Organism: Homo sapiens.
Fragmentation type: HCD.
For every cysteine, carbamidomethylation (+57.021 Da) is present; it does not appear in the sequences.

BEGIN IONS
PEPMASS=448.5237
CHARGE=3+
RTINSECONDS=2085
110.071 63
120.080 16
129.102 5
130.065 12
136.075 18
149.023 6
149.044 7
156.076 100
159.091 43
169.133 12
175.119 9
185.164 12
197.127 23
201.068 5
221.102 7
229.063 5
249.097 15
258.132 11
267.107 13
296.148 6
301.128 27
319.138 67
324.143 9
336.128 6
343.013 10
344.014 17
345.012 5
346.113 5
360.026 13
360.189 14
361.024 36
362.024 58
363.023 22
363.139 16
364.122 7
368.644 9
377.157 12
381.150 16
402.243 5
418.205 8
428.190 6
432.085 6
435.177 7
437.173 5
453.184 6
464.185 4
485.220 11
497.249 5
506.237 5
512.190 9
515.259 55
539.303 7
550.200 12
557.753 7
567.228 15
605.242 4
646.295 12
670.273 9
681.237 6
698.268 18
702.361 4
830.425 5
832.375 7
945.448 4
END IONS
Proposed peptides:
1) MNEHWMPVYH	confident
Monoisotopic mass: 1342.5587 Da
Precursor mass error: -7.0 ppm
Bonds covered: 7 of 9
Organism: Homo sapiens
Precursor neutral mass: 1342.549 Da
Stretches of unproven order: M1-E3
Fragment ions: 156.076 = y1; 319.138 = y2; 110.071 = H immonium; 515.259 = y4; 159.091 = W immonium; 301.128 = y2-18; 197.127 = int(PV); 698.268 = b5; 136.075 = Y immonium; 381.150 = int(NEH); 363.139 = int(NEH-18); 249.097 = int(EH-18); 567.228 = int(NEHW); 360.189 = int(PVY); 267.107 = int(EH); 169.133 = int(PV-28); 646.295 = y5; 485.220 = y7(2+); 258.132 = y4(2+); 324.143 = int(HW); 512.190 = b4; 670.273 = a5; 418.205 = y3; 832.375 = y6; 435.177 = int(EHW-18); 681.237 = b5-17; 453.184 = int(EHW); 296.148 = int(HW-28); 497.249 = y4-18; 229.063 = b2-17